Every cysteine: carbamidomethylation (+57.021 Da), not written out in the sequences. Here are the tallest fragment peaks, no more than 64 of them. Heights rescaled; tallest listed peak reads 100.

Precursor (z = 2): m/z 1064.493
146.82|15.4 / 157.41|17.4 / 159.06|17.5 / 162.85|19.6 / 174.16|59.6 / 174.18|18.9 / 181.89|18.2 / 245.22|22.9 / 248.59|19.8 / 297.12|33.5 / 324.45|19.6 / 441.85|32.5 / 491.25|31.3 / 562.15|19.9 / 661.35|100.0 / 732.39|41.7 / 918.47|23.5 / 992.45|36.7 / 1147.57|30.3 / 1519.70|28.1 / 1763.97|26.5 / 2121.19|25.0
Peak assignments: y6 = 661.35; y7 = 732.39; y4 = 491.25; y10 = 1147.57; y13 = 1519.70; y8 = 918.47
Sequences that fit: {"ASSSIYEENTQWAGIQDTK": "90%"}
Formula: C91H138N24O35; Calculated monoisotopic mass: 2126.9756 Da; Explained intensity: 39%; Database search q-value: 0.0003; Protein match: DNA replication licensing factor MCM3 (mcm-3, Q9XVR7); Location: 540-558; Species: Caenorhabditis elegans; Neutral mass: 2126.971 Da

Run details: The sample was sourced from Caenorhabditis elegans. RNA pulldown study to find proteins that read 5-methylcytosine (m5C) and its oxidised derivatives (hm5C, hm5Cm, f5C) in C. elegans. Biotinylated RNA baits carrying modified cytosines in single-strand, double-strand and loop contexts were incubated with whole-worm lysates from gravid adults, with beads-only and unmodified-C baits as controls, in biological triplicate. Recorded for this sample: material: whole worm lysate, RNA bait pulldown; time: gravid adult; medium: NGM plates with E. coli HB101. The sample was digested using trypsin. Instrument | Q Exactive. Multiply charged fragments may be listed at their singly charged m/z, since the data were charge-deconvoluted.